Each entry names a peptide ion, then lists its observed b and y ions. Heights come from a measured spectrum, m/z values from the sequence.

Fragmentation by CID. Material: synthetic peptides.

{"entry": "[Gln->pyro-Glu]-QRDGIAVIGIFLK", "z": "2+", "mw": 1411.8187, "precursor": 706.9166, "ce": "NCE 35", "Mz": [260.197,268.140,312.659,362.193,383.167,395.265,407.265,418.735,440.189,447.246,487.326,503.788,515.837,520.349,553.273,573.350,577.371,624.310,633.864,651.401,690.455,723.378,789.523,836.462,860.560,893.484,973.644,1006.568,1030.666,1145.693,1153.636,1266.720], "intensity": [0.120,0.070,0.020,0.030,0.150,0.020,0.320,0.090,0.030,0.200,0.020,0.060,0.010,0.070,0.080,0.010,0.510,0.230,0.060,0.030,0.430,0.460,0.140,0.510,0.170,0.650,0.020,1.000,0.180,0.080,0.810,0.610], "label": ["y2","b2","b6^2+","b7^2+","b3","y7^2+","y3","b8^2+","b4","b9^2+","y9^2+","b10^2+","y10^2+","y4","b5","y11^2+","y5","b6","b12^2+","y12^2+","y6","b7","y7","b8","y8","b9","y9","b10","y10","y11","b11","b12"]}

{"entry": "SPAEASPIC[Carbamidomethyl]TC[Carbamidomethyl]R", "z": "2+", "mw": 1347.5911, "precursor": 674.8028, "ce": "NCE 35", "Mz": [256.129,335.150,385.172,403.686,436.197,456.209,482.721,543.241,582.760,596.228,631.287,640.294,709.312,753.378,806.365,893.397,913.408,964.434,1014.456,1093.476,1164.514,1174.487], "intensity": [0.070,0.020,0.150,0.030,0.080,0.200,0.020,0.150,0.050,0.140,0.120,0.020,0.030,0.050,1.000,0.740,0.030,0.440,0.020,0.120,0.070,0.010], "label": ["b3","y2","b4","y6^2+","y3","b5","y8^2+","b6","y10^2+","y4","y11^2+","b7","y5","b8","y6","y7","b9","y8","b10","y9","y10","b11"]}

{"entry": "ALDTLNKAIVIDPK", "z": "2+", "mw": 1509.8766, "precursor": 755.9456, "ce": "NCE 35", "Mz": [244.166,300.155,359.193,401.203,470.777,472.277,499.306,514.287,555.848,571.345,606.372,628.330,634.366,663.885,682.893,684.429,720.427,827.462,883.561,940.546,997.604,1039.615,1110.688,1152.699,1211.736,1267.726,1326.763,1364.778], "intensity": [0.850,0.050,0.320,0.110,0.040,0.280,0.020,0.140,0.040,0.650,0.330,0.020,0.030,0.380,0.030,0.230,0.060,0.150,0.010,0.430,0.480,0.340,0.070,0.580,0.060,1.000,0.030,0.020], "label": ["y2","b3","y3","b4","b9^2+","y4","y9^2+","b5","y10^2+","y5","y11^2+","b6","b12^2+","y12^2+","b13^2+","y6","y13^2+","b8","y8","b9","y9","b10","y10","b11","y11","b12","y12","b13"]}

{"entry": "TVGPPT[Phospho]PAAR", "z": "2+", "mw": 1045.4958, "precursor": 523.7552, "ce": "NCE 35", "Mz": [175.119,201.123,246.156,258.145,346.660,395.186,414.246,423.697,452.250,473.231,595.260,692.313,730.317,789.365,846.387], "intensity": [0.010,0.050,0.010,0.020,0.030,0.200,0.060,1.000,0.010,0.030,0.010,0.060,0.010,0.040,0.230], "label": ["y1","b2","y2","b3","y6^2+","y7^2+","y4","y8^2+","b5","y9^2+","y5","y6","b7","y7","y8"]}

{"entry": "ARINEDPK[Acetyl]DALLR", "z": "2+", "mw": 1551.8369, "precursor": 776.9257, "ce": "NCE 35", "Mz": [455.272,472.324,541.267,576.786,584.315,587.351,699.342,741.407,854.509,966.500,969.536,1081.527,1098.579,1152.564,1212.622,1265.648,1325.706,1378.733], "intensity": [0.030,0.330,0.020,0.020,0.060,0.020,0.930,0.010,1.000,0.010,0.070,0.360,0.010,0.020,0.020,0.030,0.030,0.040], "label": ["b4","y4","b9^2+","b10^2+","b5","y5","b6","y12^2+","y7","b8","y8","b9","y9","b10","y10","b11","y11","b12"]}

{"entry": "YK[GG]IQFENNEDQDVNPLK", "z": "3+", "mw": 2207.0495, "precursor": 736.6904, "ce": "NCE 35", "Mz": [260.197,357.250,397.713,406.208,407.227,462.235,464.740,471.293,519.293,529.262,570.361,576.278,586.283,640.799,643.305,647.351,685.388,698.312,707.826,762.342,781.360,794.420,813.446,819.855,845.389,869.389,901.931,923.462,926.411,928.473,974.937,1023.000,1031.479,1037.505,1057.516,1151.548,1171.559,1280.591,1285.602,1395.618], "intensity": [0.030,0.690,0.010,0.220,0.080,0.060,0.070,0.830,0.360,0.050,0.330,0.290,0.170,0.860,0.360,0.330,0.530,0.270,0.250,0.070,0.260,0.300,0.390,0.380,0.230,0.510,0.320,0.360,0.520,1.000,0.080,0.150,0.180,0.150,0.220,0.060,0.100,0.040,0.050,0.030], "label": ["y2","y3","b5^2+","b2","y7^2+","b6^2+","y8^2+","y4","b3","y9^2+","y5","b8^2+","y10^2+","b9^2+","y11^2+","b4","y6","b10^2+","y12^2+","b11^2+","y13^2+","b5","y7","b12^2+","y14^2+","b13^2+","y15^2+","b6","b14^2+","y8","b15^2+","y16^2+","b16^2+","b7","y9","b8","y10","b9","y11","b10"]}

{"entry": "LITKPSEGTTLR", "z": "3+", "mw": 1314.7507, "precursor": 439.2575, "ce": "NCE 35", "Mz": [227.175,228.663,389.251,430.727,494.775,545.299,547.320,601.841,860.447], "intensity": [0.110,0.010,0.020,0.010,0.020,1.000,0.030,0.050,0.040], "label": ["b2","b4^2+","y3","y8^2+","y9^2+","y10^2+","y5","y11^2+","y8"]}

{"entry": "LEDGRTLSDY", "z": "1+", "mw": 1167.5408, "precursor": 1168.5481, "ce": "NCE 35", "Mz": [571.283,785.415,811.394,872.447,926.421,987.474], "intensity": [0.030,0.010,0.680,0.020,0.200,1.000], "label": ["b5","b7","y7","b8","y8","b9"]}

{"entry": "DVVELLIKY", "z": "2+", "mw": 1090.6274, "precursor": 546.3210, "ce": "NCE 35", "Mz": [182.081,215.103,310.176,314.171,423.260,439.273,443.214,455.784,536.344,556.298,649.428,669.382,778.471,782.466,877.539,910.561], "intensity": [0.400,0.060,0.110,0.020,0.040,0.010,0.030,1.000,0.050,0.040,0.010,0.160,0.020,0.830,0.060,0.910], "label": ["y1","b2","y2","b3","y3","y7^2+","b4","b8^2+","y4","b5","y5","b6","y6","b7","y7","b8"]}

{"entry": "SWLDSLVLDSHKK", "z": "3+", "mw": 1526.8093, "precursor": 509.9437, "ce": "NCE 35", "Mz": [274.119,275.208,387.203,499.299,571.314,627.856,720.896], "intensity": [0.190,0.030,0.010,0.010,0.120,1.000,0.030], "label": ["b2","y2","b3","y4","y10^2+","y11^2+","y12^2+"]}

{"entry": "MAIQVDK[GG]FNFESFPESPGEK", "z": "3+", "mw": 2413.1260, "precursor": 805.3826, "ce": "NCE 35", "Mz": [316.169,333.177,372.182,430.230,444.228,445.716,517.262,543.296,553.754,581.290,627.288,646.304,654.824,658.323,684.309,719.345,743.357,757.844,762.861,836.395,878.912,890.425,900.461,936.426,949.443,977.457,985.960,992.959,1041.485,1047.529,1049.990,1069.996,1106.500,1134.518,1142.050,1161.572,1253.568,1308.641,1367.611,1437.683,1671.784], "intensity": [0.060,0.010,0.120,0.110,0.060,0.050,0.070,0.110,0.020,0.010,0.040,0.070,0.030,0.060,0.040,0.110,1.000,0.030,0.090,0.110,0.060,0.160,0.060,0.180,0.020,0.370,0.100,0.050,0.140,0.050,0.100,0.030,0.220,0.030,0.010,0.030,0.030,0.020,0.010,0.010,0.020], "label": ["b3","y3","y7^2+","y4","b4","y8^2+","y5","b5","y10^2+","b9^2+","y11^2+","y6","b10^2+","b6","y12^2+","b11^2+","y7","y13^2+","b12^2+","b13^2+","y14^2+","y8","b7","y15^2+","b15^2+","y9","y16^2+","b16^2+","b17^2+","b8","y17^2+","b18^2+","y10","b19^2+","y19^2+","b9","y11","b10","y12","b11","b13"]}

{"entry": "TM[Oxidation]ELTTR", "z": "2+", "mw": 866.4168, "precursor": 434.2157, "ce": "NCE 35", "Mz": [175.119,249.090,276.167,377.214,378.133,383.692,490.298,491.217,592.265,619.341,766.376], "intensity": [0.050,0.210,0.060,0.230,0.170,0.100,0.210,0.130,0.020,1.000,0.030], "label": ["y1","b2","y2","y3","b3","y6^2+","y4","b4","b5","y5","y6"]}

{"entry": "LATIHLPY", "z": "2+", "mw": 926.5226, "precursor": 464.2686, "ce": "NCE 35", "Mz": [182.081,185.128,268.663,279.134,286.176,325.205,372.208,373.732,392.218,399.260,407.727,529.277,536.319,642.361,649.403,743.409,746.456,814.446], "intensity": [0.800,0.210,0.020,0.260,0.030,0.020,0.160,0.430,0.120,0.050,0.230,0.070,0.120,0.060,0.180,0.580,1.000,0.120], "label": ["y1","b2","b5^2+","y2","b3","b6^2+","y6^2+","b7^2+","y3","b4","y7^2+","y4","b5","y5","b6","y6","b7","y7"]}

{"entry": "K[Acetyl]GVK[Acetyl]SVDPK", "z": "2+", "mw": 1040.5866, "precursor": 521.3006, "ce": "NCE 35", "Mz": [228.134,244.166,327.203,359.193,436.248,458.261,497.308,545.293,584.340,683.409,715.398,798.436,814.467,871.488,895.488], "intensity": [0.010,0.590,0.060,0.060,0.010,0.020,0.090,0.080,0.020,0.070,0.070,1.000,0.030,0.020,0.020], "label": ["b2","y2","b3","y3","y8^2+","y4","b4","y5","b5","b6","y6","b7","y7","y8","b8"]}